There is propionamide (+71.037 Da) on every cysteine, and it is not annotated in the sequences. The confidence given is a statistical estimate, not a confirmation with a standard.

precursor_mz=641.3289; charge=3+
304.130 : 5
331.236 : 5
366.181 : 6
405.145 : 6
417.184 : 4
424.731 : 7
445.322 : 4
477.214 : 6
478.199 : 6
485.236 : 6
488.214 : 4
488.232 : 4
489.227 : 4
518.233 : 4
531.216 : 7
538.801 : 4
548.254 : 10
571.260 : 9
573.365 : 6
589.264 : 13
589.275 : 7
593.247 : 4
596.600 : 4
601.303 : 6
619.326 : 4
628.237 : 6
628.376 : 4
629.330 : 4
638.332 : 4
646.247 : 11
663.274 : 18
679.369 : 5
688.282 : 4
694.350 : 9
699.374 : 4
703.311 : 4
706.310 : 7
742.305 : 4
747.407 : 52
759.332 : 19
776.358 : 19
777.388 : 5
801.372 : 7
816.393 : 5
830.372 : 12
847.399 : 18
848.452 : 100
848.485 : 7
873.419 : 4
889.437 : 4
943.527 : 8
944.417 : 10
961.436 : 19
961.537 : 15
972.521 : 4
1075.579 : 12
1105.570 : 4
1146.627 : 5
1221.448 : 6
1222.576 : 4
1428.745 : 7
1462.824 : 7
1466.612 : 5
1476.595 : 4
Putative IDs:
  ANYQADLANITCEIAIK, 99%
Bond coverage: 10 of 16
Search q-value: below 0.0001
Neutral mass: 1920.965 Da
Ions assigned:
mz,ion
848.452,y7
747.407,y6
759.332,b7-NH3
776.358,b7
961.436,b9
663.274,b6
847.399,b8
961.537,y8
1075.579,y9
830.372,b8-NH3
646.247,b6-NH3
548.254,b5
944.417,b9-NH3
943.527,y8-H2O
424.731,y7 2+
1428.745,y13-NH3
531.216,b5-NH3
477.214,b4
405.145,internal TCE
573.365,y5
331.236,y3
1146.627,y10
679.369,y12-NH3 2+
417.184,internal CEI
488.214,internal CEIA

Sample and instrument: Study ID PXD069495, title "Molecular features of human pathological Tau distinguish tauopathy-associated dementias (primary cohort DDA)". Derived from Homo sapiens. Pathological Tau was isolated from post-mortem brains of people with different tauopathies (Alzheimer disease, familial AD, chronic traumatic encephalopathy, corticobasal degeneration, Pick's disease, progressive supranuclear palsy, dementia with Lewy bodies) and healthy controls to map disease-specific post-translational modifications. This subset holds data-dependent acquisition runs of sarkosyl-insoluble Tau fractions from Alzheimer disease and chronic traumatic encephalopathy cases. Conditions of this sample: material: cerebral cortex; clinical group: chronic traumatic encephalopathy; extract: sarkosyl-insoluble fraction. enzyme=trypsin. For these measurements the instrument was timsTOF Pro.